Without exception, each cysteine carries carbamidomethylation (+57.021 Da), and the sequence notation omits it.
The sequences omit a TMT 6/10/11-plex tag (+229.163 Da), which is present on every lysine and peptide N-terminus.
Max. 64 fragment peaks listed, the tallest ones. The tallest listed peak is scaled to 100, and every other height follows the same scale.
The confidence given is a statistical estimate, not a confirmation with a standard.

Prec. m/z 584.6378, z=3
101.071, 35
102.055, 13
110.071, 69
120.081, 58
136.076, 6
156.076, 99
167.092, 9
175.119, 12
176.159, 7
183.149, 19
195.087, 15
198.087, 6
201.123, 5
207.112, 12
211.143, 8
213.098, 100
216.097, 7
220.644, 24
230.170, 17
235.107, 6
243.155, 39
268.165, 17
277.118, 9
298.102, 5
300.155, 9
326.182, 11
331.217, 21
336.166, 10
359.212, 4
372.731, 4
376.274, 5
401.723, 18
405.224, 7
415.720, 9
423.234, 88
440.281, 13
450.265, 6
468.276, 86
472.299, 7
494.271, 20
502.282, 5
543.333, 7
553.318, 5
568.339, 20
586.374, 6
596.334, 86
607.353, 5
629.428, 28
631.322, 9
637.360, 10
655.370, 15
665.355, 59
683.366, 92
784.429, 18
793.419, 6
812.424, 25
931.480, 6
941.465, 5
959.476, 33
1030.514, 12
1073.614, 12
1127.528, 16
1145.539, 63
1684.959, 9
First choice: THQSFEADLAPLGH, confident
Chemical formula: C75[13C]4H119N20[15N]O24 | Calculated mass: 1750.8841 Da | Organism: Nematostella vectensis | Peptide ends: one end was not made by the enzyme
Assigned peaks: [(156.076, "y1"), (213.098, "y2"), (326.182, "y3"), (423.234, "y4"), (494.271, "y5"), (607.353, "y6"), (793.419, "y8"), (331.217, "b1"), (468.276, "b2"), (596.334, "b3"), (683.366, "b4"), (415.720, "b5 2+"), (959.476, "b6"), (1030.514, "b7"), (1145.539, "b8"), (195.087, "y2-H2O"), (405.224, "y4-H2O"), (450.265, "b2-H2O"), (665.355, "b4-H2O"), (812.424, "b5-H2O"), (941.465, "b6-H2O"), (1127.528, "b8-H2O"), (440.281, "a2"), (568.339, "a3"), (655.370, "a4"), (931.480, "a6"), (183.149, "internal PL-CO"), (198.087, "internal QS-H2O"), (207.112, "internal SF-CO"), (211.143, "internal PL"), (216.097, "internal QS"), (235.107, "internal SF"), (268.165, "internal PLG"), (277.118, "internal FE"), (300.155, "internal ADL"), (101.071, "imm Q"), (102.055, "imm E"), (110.071, "imm H"), (120.081, "imm F"), (230.170, "tag ion")]

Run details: The sample was prepared from Nematostella vectensis. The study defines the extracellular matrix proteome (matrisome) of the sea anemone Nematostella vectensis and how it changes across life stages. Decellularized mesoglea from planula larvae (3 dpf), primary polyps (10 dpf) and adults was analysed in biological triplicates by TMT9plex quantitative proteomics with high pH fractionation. The sample: material: decellularized mesoglea (extracellular matrix). Enzymatic digestion was performed using trypsin. Data acquired on Q Exactive.